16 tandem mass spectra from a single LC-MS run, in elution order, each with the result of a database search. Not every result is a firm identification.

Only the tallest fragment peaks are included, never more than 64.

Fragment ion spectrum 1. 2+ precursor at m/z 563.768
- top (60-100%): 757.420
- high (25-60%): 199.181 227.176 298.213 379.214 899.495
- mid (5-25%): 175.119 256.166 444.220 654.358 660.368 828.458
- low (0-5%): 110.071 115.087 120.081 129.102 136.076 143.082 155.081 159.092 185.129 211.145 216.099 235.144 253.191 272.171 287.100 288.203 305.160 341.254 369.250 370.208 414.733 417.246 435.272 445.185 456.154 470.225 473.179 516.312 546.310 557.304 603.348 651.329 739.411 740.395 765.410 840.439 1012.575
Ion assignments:
| m/z | ion |
|---|---|
| 175.119 | y1 +R |
| 444.220 | y4 +PGD |
| 557.304 | y5 +I |
| 654.358 | y6 +P |
| 840.439 | y7 +W |
| 287.100 | b3 +N[Deamidated]GN |
| 473.179 | b4 +W |
| 456.154 | b4-17 |
| 445.185 | a4 |
| 159.092 | imm W |
Best candidate: N[Deamidated]GNWPIPGDR [60%]; or NGN[Deamidated]WPIPGDR [15%]
Localization is not certain.
Precursor neutral mass: 1125.521 Da

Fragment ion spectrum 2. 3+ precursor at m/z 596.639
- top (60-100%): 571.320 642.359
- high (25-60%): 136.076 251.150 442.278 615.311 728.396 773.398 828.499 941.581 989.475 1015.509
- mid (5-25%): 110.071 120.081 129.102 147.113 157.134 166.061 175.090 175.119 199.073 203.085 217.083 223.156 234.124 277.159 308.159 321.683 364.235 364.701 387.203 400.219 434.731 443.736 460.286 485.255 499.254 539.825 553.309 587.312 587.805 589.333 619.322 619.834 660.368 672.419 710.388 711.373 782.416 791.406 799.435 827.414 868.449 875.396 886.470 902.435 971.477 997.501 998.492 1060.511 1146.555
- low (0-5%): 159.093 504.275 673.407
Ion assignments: -
Best candidate: unassigned
Precursor neutral mass: 1786.895 Da

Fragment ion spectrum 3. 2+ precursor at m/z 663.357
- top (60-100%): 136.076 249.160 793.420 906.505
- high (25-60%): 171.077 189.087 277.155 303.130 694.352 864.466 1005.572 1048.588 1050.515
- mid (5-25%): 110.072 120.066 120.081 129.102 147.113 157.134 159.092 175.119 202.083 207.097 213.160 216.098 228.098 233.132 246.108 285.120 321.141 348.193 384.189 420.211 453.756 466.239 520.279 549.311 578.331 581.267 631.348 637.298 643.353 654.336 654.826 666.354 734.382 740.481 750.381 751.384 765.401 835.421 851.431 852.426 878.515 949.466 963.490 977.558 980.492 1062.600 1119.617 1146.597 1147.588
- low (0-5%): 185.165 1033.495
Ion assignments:
| m/z | ion |
|---|---|
| 120.066 | y1 +T |
| 207.097 | y2 +S |
| 321.141 | y4 +GG |
| 420.211 | y5 +V |
| 216.098 | b2 +SQ |
| 466.239 | b4 +IH |
| 581.267 | b5 +D |
| 694.352 | b6 +I |
| 793.420 | b7 +V |
| 906.505 | b8 +L |
| 453.756 | b8^2 |
| 1005.572 | b9 +V |
| 1062.600 | b10 +G |
| 1119.617 | b11 +G |
| 189.087 | y2-18 |
| 246.108 | y3-18 |
| 303.130 | y4-18 |
| 666.354 | a6 |
| 878.515 | a8 |
| 202.083 | int. GGS |
| 110.072 | imm H |
Best candidate: SQIHDIVLVGGST [99%]
Modified residues: none; Calculated monoisotopic mass: 1324.6987 Da; Share of listed intensity explained: 37%; Bond coverage: 10 of 12; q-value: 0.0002; Precursor neutral mass: 1324.699 Da

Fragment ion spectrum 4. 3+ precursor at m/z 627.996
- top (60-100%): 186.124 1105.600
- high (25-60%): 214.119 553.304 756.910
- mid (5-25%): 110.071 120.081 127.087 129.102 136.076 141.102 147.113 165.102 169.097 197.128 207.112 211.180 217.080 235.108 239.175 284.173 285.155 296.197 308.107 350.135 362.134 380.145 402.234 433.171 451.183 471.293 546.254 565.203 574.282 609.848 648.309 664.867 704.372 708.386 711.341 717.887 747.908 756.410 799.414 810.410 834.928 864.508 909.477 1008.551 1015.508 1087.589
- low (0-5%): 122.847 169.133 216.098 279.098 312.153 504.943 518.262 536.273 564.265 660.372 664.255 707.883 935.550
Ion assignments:
| m/z | ion |
|---|---|
| 147.113 | y1 +K |
| 402.234 | y4 +GPT |
| 574.282 | y6 +GN[Deamidated] |
| 711.341 | y7 +H |
| 810.410 | y8 +V |
| 909.477 | y9 +V |
| 1008.551 | y10 +V |
| 1105.600 | y11 +P |
| 553.304 | y11^2 |
| 609.848 | y12^2 +L |
| 660.372 | y13^2 +T |
| 717.887 | y14^2 +D |
| 799.414 | y15^2 +Y |
| 834.928 | y16^2 +A |
| 214.119 | b2 +NV |
| 285.155 | b3 +A |
| 129.102 | y1-18 |
| 1087.589 | y11-18 |
| 186.124 | a2 |
| 169.133 | int. PV-28 |
| 197.128 | int. PV |
| 207.112 | int. AY-28 |
| 217.080 | int. DT |
| 235.108 | int. AY |
| 279.098 | int. YD |
| 296.197 | int. PVV |
| 350.135 | int. AYD |
| 362.134 | int. YDT-18 |
| 380.145 | int. YDT |
| 451.183 | int. AYDT |
| 110.071 | imm H |
| 136.076 | imm Y |
Best candidate: NVAYDTLPVVVHGN[Deamidated]GPTK [95%]
Modified residues: deamidation on N14; Calculated monoisotopic mass: 1880.9632 Da; Share of listed intensity explained: 68%; Bond coverage: 13 of 17; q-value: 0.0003; Precursor neutral mass: 1880.966 Da

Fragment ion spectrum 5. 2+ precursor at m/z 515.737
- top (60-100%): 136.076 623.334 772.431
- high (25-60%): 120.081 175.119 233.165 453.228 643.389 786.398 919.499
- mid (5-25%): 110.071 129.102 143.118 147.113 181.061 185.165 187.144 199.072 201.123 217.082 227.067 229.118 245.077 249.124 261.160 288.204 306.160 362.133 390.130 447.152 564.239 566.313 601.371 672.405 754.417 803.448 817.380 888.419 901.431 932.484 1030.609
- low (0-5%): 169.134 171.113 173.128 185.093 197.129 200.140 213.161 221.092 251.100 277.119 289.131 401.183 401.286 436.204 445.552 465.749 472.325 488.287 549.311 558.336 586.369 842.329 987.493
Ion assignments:
| m/z | ion |
|---|---|
| 175.119 | y1 +R |
| 306.160 | y2 +M |
| 453.228 | y3 +F |
| 566.313 | y4 +L |
| 623.334 | y5 +G |
| 786.398 | y6 +Y |
| 901.431 | y7 +D |
| 245.077 | b2 +ED |
| 289.131 | y2-17 |
| 436.204 | y3-17 |
| 227.067 | b2-18 |
| 390.130 | b3-18 |
| 447.152 | b4-18 |
| 217.082 | a2 |
| 143.118 | int. GL-28 |
| 171.113 | int. GL |
| 221.092 | int. YG |
| 233.165 | int. LF-28 |
| 261.160 | int. LF |
| 120.081 | imm F |
| 136.076 | imm Y |
Best candidate: EDYGLFMR [99%]
Modified residues: none; Calculated monoisotopic mass: 1029.4590 Da; Share of listed intensity explained: 58%; Bond coverage: 7 of 7; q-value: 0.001; Precursor neutral mass: 1029.459 Da

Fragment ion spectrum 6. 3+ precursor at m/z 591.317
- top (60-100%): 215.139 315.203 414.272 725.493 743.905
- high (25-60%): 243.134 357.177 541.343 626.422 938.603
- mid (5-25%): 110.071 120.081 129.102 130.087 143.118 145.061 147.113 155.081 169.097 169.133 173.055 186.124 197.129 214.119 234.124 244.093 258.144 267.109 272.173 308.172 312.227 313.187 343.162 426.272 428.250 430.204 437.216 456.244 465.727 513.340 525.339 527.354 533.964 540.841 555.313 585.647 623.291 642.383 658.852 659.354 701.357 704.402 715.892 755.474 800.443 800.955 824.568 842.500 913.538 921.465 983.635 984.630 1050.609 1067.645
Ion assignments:
| m/z | ion |
|---|---|
| 147.113 | y1 +K |
| 414.272 | y4 +PGI |
| 527.354 | y5 +L |
| 642.383 | y6 +D |
| 755.474 | y7 +I |
| 842.500 | y8 +S |
| 913.538 | y9 +A |
| 1050.609 | y10 +H |
| 658.852 | y12^2 +HE |
| 743.905 | y14^2 +GI |
| 800.443 | y15^2 +I |
| 533.964 | y15^3 |
| 173.055 | b2 +N[Deamidated]G |
| 343.162 | b4 +IG |
| 456.244 | b5 +I |
| 430.204 | b8^2 +HEH |
| 465.727 | b9^2 +A |
| 623.291 | b12^2 +SID |
| 129.102 | y1-18 |
| 130.087 | y1-17 |
| 313.187 | y6-17^2 |
| 145.061 | a2 |
| 258.144 | a3 |
| 428.250 | a5 |
| 585.647 | precursor-17^3 |
| 308.172 | int. GIH |
| 437.216 | int. GIHE |
| 110.071 | imm H |
| 659.354 | y12^2 isotope |
Best candidate: N[Deamidated]GIGIHEHASIDLPGIK [98%]
Modified residues: deamidation on N1; Calculated monoisotopic mass: 1770.9264 Da; Share of listed intensity explained: 38%; Bond coverage: 12 of 16; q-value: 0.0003; Precursor neutral mass: 1770.929 Da

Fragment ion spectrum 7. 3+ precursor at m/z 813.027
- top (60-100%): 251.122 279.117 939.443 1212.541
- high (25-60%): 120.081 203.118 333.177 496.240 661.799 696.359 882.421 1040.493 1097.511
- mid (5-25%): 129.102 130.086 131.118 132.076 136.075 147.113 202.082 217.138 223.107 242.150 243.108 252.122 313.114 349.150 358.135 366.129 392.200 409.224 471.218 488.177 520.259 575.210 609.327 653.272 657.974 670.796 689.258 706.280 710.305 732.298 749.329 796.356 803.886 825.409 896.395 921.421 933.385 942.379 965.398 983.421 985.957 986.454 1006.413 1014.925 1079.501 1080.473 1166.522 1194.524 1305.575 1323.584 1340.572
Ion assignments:
| m/z | ion |
|---|---|
| 147.113 | y1 +K |
| 333.177 | y3 +GE |
| 496.240 | y4 +Y |
| 609.327 | y5 +I |
| 696.359 | y6 +S |
| 882.421 | y8 +GE |
| 939.443 | y9 +G |
| 1040.493 | y10 +T |
| 1097.511 | y11 +G |
| 1212.541 | y12 +N[Deamidated] |
| 670.796 | y13^2 +Q |
| 279.117 | b2 +FM |
| 392.200 | b3 +I |
| 520.259 | b4 +Q |
| 749.329 | b7 +GGD |
| 896.395 | b8 +F |
| 983.421 | b9 +S |
| 129.102 | y1-18 |
| 130.086 | y1-17 |
| 1079.501 | y11-18 |
| 1194.524 | y12-18 |
| 661.799 | y13-18^2 |
| 1014.925 | y20-17^2 |
| 732.298 | b7-17 |
| 251.122 | a2 |
| 202.082 | int. SN |
| 242.150 | int. IQ |
| 243.108 | int. NQ |
| 349.150 | int. FSN |
| 358.135 | int. NQN[Deamidated] |
| 120.081 | imm F |
| 136.075 | imm Y |
Best candidate: FMIQGGDFSNQN[Deamidated]GTGGESIYGEK [99%]
Modified residues: deamidation on N12; Calculated monoisotopic mass: 2436.0540 Da; Share of listed intensity explained: 76%; Bond coverage: 17 of 22; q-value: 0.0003; Precursor neutral mass: 2436.059 Da

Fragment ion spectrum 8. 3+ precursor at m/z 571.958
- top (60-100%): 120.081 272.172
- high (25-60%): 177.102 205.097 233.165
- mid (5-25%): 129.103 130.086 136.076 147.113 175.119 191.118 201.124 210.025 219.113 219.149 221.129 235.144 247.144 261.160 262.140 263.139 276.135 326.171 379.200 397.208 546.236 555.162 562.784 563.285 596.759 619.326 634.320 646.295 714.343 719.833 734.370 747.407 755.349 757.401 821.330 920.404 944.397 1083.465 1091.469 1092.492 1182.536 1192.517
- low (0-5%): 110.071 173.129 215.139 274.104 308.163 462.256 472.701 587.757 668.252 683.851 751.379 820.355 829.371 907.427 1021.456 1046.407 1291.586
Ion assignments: -
Best candidate: no confident match
Precursor neutral mass: 1712.852 Da

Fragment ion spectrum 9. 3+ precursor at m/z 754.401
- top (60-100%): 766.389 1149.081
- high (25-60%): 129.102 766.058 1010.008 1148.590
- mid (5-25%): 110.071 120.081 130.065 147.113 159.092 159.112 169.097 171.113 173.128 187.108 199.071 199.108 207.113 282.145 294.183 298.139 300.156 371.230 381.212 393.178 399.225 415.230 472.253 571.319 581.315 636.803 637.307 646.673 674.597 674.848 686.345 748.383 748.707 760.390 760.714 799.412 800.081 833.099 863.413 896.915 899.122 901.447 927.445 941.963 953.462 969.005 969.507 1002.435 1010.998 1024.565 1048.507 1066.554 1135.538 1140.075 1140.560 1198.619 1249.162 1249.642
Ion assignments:
| m/z | ion |
|---|---|
| 147.113 | y1 +K |
| 294.183 | y2 +F |
| 896.915 | y15^2 |
| 953.462 | y16^2 +L |
| 1010.008 | y17^2 +I |
| 1066.554 | y18^2 +L |
| 129.102 | y1-18 |
| 748.383 | precursor-17^3 |
| 120.081 | imm F |
Best candidate: KLILADREEVEQEADNIFK selected as M+1 [90%]
Modified residues: none; Calculated monoisotopic mass: 2259.1747 Da; Share of listed intensity explained: 14%; Bond coverage: 6 of 18; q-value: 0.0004; Precursor neutral mass: 2260.181 Da (M+1 peak)

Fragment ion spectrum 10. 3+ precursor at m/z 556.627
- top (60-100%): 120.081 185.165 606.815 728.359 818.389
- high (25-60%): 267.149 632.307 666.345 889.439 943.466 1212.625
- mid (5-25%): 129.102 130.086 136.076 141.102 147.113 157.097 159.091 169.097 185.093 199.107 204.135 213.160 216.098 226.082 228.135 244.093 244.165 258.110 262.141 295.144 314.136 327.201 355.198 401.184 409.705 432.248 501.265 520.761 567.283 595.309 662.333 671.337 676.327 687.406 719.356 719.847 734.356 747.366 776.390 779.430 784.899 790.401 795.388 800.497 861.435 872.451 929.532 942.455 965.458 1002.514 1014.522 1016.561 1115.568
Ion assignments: -
Best candidate: no peptide assigned
Precursor neutral mass: 1666.859 Da

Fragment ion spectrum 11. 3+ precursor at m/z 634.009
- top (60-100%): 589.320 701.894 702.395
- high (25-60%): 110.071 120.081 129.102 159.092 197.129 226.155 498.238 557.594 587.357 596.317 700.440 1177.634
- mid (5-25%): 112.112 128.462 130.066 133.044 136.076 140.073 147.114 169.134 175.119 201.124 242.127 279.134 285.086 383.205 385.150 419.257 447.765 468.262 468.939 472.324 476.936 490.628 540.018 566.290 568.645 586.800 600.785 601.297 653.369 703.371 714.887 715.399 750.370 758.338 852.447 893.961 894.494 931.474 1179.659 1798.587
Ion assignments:
| m/z | ion |
|---|---|
| 175.119 | y1 +R |
| 472.324 | y4 +ALL |
| 587.357 | y5 +D |
| 700.440 | y6 +L |
| 419.257 | y7^2 +H |
| 447.765 | y8^2 +G |
| 1177.634 | y11 +PGE |
| 589.320 | y11^2 |
| 653.369 | y12^2 +K |
| 701.894 | y13^2 +P |
| 852.447 | y15^2 +WD |
| 197.129 | b2 +[Delta:H(2)C(2)]-LG |
| 383.205 | b3 +W |
| 498.238 | b4 +D |
| 750.370 | b14^2 |
| 112.112 | a1 |
| 169.134 | a2 |
| 226.155 | int. PK |
| 566.290 | int. PKPGEG |
| 110.071 | imm H |
| 159.092 | imm W |
| 702.395 | y13^2 isotope |
Best candidate: [Delta:H(2)C(2)]-LGWDPKPGEGHLDALLR [75%]
Precursor neutral mass: 1899.005 Da

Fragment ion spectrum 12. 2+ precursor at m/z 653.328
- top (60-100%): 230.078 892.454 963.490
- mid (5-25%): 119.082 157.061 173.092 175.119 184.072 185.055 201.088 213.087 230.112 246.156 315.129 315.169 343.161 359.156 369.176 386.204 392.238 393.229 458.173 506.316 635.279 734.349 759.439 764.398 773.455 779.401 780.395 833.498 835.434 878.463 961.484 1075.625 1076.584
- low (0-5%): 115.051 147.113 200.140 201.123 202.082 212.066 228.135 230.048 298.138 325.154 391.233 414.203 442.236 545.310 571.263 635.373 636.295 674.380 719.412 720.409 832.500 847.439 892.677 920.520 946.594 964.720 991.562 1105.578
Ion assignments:
| m/z | ion |
|---|---|
| 175.119 | y1 +R |
| 246.156 | y2 +A |
| 393.229 | y3 +F |
| 506.316 | y4 +L |
| 764.398 | y6 +EE |
| 835.434 | y7 +A |
| 892.454 | y8 +G |
| 963.490 | y9 +A |
| 1076.584 | y10 +L |
| 230.078 | b2 +NN[Deamidated] |
| 343.161 | b3 +L |
| 414.203 | b4 +A |
| 212.066 | b2-18 |
| 325.154 | b3-18 |
| 202.082 | a2 |
| 315.169 | a3 |
| 386.204 | a4 |
| 173.092 | int. AE-28 |
| 201.088 | int. AE |
Best candidate: NN[Deamidated]LAGAEELFAR [60%]; or N[Deamidated]NLAGAEELFAR [35%]
Localization is not certain.
Precursor neutral mass: 1304.641 Da

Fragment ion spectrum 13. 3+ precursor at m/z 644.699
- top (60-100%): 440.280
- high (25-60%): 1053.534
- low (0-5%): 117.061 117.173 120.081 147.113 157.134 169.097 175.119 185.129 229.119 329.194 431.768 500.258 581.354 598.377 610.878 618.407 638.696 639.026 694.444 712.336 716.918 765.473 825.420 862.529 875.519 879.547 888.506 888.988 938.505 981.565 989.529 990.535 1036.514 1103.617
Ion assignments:
| m/z | ion |
|---|---|
| 175.119 | y1 +R |
| 329.194 | y3 +PG |
| 598.377 | y5 +LR |
| 879.547 | y8 +PAI |
| 440.280 | y8^2 |
| 610.878 | y11^2 +IID |
| 716.918 | y13^2 +PD |
| 500.258 | b5 |
| 712.336 | b7 +PD |
| 825.420 | b8 +I |
| 938.505 | b9 +I |
| 1053.534 | b10 +D |
| 581.354 | y5-17 |
| 765.473 | y7-17 |
| 862.529 | y8-17 |
| 431.768 | y8-17^2 |
| 1036.514 | b10-17 |
| 638.696 | precursor-18^3 |
| 639.026 | precursor-17^3 |
| 157.134 | int. AI-28 |
| 169.097 | int. PA |
| 185.129 | int. AI |
| 229.119 | int. DI |
Best candidate: GATNRPDIIDPAILRPGR [65%]; or GATNRPDLLDPALLRPGR [20%]
The sequence fits with Ile and with Leu.
Precursor neutral mass: 1931.075 Da

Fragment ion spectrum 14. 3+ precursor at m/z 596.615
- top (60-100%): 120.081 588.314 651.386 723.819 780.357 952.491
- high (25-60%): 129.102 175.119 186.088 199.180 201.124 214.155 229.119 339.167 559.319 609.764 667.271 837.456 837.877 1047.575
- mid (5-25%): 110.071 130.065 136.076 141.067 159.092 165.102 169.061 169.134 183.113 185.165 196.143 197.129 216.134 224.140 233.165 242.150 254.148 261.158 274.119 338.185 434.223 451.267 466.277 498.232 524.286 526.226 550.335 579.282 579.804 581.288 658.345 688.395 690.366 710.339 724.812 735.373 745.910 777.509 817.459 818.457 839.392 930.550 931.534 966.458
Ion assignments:
| m/z | ion |
|---|---|
| 175.119 | y1 +R |
| 434.223 | y4 +GAM |
| 581.288 | y5 +F |
| 710.339 | y6 +E |
| 609.764 | y11^2 |
| 667.271 | y12^2 +D |
| 723.819 | y13^2 +L |
| 780.357 | y14^2 +I |
| 837.877 | y15^2 +D |
| 229.119 | b2 +LD |
| 201.124 | a2 |
| 120.081 | imm F |
Best candidate: LDILDTAGQEEFGAMR plus a sodium ion in place of a proton (+21.982 Da), site not determined [90%]
Precursor neutral mass: 1786.823 Da

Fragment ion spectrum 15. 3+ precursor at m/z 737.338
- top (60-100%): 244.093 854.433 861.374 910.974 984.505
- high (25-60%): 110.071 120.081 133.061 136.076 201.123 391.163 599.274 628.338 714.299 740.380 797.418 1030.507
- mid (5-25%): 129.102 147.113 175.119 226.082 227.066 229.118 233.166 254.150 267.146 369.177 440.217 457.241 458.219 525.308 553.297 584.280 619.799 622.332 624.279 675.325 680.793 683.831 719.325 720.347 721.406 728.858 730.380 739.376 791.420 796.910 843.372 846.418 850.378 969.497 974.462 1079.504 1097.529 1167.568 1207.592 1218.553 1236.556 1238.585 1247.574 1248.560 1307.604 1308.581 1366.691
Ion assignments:
| m/z | ion |
|---|---|
| 175.119 | y1 +R |
| 599.274 | y5 |
| 714.299 | y6 +D |
| 861.374 | y7 +F |
| 974.462 | y8 +L |
| 1247.574 | y11 +DGT |
| 624.279 | y11^2 |
| 850.378 | b7 |
| 1236.556 | b11 |
| 675.325 | b12^2 +L |
| 843.372 | y7-18 |
| 728.858 | y13-17^2 |
| 1218.553 | b11-18 |
| 110.071 | imm H |
| 120.081 | imm F |
| 136.076 | imm Y |
Best candidate: YHYN[Deamidated]GTLLDGTLFDSSYSR [80%]
Precursor neutral mass: 2208.992 Da

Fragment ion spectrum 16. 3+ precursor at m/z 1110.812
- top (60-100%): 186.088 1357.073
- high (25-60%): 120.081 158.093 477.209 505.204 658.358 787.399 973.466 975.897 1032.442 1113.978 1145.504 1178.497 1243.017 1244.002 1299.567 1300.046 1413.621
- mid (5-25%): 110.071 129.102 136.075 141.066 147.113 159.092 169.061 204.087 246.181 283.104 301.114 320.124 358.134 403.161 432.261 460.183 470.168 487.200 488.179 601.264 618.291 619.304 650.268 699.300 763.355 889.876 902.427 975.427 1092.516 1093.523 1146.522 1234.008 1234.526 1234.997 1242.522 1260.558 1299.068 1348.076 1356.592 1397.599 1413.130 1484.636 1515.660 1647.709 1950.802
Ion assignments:
| m/z | ion |
|---|---|
| 147.113 | y1 +K |
| 246.181 | y2 +V |
| 432.261 | y3 +W |
| 658.358 | y5 +PE |
| 787.399 | y6 +E |
| 902.427 | y7 +D |
| 973.466 | y8 +A |
| 1145.504 | y10 +GN[Deamidated] |
| 1260.558 | y11 +D |
| 1397.599 | y12 +H |
| 699.300 | y12^2 |
| 1484.636 | y13 +S |
| 1647.709 | y14 +Y |
| 889.876 | y15^2 +M |
| 1950.802 | y17 +GD |
| 975.897 | y17^2 |
| 1032.442 | y18^2 +I |
| 1113.978 | y19^2 +Y |
| 1178.497 | y20^2 +E |
| 1243.017 | y21^2 +E |
| 1299.567 | y22^2 +L |
| 1357.073 | y23^2 +D |
| 1413.621 | y24^2 +I |
| 1515.660 | y26^2 +GF |
| 186.088 | b2 +NA |
| 301.114 | b3 +D |
| 358.134 | b4 +G |
| 505.204 | b5 +F |
| 618.291 | b6 +I |
| 975.427 | b9 +DLE |
| 129.102 | y1-18 |
| 1242.522 | y11-18 |
| 1234.008 | y21-18^2 |
| 1348.076 | y23-18^2 |
| 169.061 | b2-17 |
| 283.104 | b3-18 |
| 487.200 | b5-18 |
| 488.179 | b5-17 |
| 601.264 | b6-17 |
| 158.093 | a2 |
| 477.209 | a5 |
| 320.124 | int. DGF |
| 110.071 | imm H |
| 120.081 | imm F |
| 136.075 | imm Y |
| 159.092 | imm W |
Best candidate: NADGFIDLEEYIGDMYSHDGN[Deamidated]ADEPEWVK [95%]
Modified residues: deamidation on N21; Calculated monoisotopic mass: 3329.3983 Da; Share of listed intensity explained: 81%; Bond coverage: 24 of 28; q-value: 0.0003; Precursor neutral mass: 3329.414 Da

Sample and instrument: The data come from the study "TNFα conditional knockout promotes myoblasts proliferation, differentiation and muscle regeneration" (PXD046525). Biological source: Mus musculus. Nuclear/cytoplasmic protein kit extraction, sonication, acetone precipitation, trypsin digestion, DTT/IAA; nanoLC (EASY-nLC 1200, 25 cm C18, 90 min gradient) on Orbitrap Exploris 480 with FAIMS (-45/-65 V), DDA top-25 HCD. Sample conditions: material: primary myoblasts; genotype: floxed control (Tnf flox); time: 2 days differentiation; extract: cytoplasmic protein fraction. Proteins were proteolysed with trypsin. How were the spectra acquired? On Orbitrap Exploris 480, using HCD.